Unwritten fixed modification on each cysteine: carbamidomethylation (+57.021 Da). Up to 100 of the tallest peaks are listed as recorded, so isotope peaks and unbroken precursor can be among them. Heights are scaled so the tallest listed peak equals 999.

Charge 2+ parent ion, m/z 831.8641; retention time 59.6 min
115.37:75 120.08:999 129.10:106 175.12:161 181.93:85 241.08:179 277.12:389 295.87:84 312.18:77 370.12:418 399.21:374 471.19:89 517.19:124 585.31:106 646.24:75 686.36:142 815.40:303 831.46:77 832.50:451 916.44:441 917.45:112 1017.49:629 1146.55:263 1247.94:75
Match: (-17.03)-QEEFETTETSVSHR (prob. 99%)
Chemical formula: C69H103N19O29
Theoretical neutral mass: 1661.7169 Da
Error: -2.0 ppm
Share of listed intensity explained: 80%
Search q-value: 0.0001
Protein: Myeloid derived growth factor (H0YRB2)
Position in protein: 263-276
Measured neutral mass: 1661.714 Da
Annotation:
mz,ion
120.08,F immonium
1017.49,y9
916.44,y8
370.12,b3
277.12,internal EF
399.21,y3
815.40,y7
1146.55,y10
241.08,b2
175.12,y1
686.36,y6
517.19,b4
585.31,y5
312.18,y2
646.24,b5

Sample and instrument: Sample: Taeniopygia guttata. Gonads dounced in RIPA buffer, 150 µg protein run on NuPAGE gel, 4 molecular-weight fractions per sample, in-gel trypsin digestion, StageTip desalting; EASY-nLC 1200 C18 215-min gradient, Q Exactive HF Top20 DDA, MaxQuant LFQ. Sample conditions: run type: fraction series; extract: RIPA buffer protein extract, SDS-PAGE in-gel tryptic digest. Proteins were cut into peptides with trypsin. The fragmentation method was HCD.